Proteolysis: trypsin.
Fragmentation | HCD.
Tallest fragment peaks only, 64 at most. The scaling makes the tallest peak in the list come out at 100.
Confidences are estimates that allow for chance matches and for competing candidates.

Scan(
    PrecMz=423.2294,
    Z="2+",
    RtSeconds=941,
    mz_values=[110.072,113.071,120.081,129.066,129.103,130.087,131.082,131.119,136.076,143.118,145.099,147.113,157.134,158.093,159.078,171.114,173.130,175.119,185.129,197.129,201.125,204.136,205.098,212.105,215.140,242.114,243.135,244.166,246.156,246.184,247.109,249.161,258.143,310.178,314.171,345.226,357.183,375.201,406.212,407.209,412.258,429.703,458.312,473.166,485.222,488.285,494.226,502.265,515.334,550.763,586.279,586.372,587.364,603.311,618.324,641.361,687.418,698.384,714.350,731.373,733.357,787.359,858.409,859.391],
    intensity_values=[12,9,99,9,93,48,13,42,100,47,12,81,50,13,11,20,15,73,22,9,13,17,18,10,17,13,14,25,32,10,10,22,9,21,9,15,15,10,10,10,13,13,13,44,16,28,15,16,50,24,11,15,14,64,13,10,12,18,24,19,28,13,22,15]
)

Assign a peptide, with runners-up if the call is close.
- FGASAPAPK | 0.98

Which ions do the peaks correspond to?
imm F 120.081; y1-H2O 129.103; y1 147.113; y1-NH3 130.087; y2 244.166; y8 698.384; b2 205.098; y4 412.258; y7 641.361

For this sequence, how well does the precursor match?
The m/z should be 423.2294 in theory, so the error is -0.1 ppm.